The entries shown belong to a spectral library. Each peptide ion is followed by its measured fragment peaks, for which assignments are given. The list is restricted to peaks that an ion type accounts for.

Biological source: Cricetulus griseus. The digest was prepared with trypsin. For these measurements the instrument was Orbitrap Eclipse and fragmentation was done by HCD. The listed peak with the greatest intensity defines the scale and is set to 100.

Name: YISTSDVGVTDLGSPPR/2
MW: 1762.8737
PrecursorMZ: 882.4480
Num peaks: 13
175.119 19 y1
249.160 100 a2
277.155 81 b2
369.225 20 y3
513.279 9 y5
626.363 14 y6
842.437 23 y8
941.506 9 y9
998.527 57 y10
1097.595 15 y11
1212.622 14 y12
1299.654 13 y13
1487.748 36 y15
Confidence: 0.99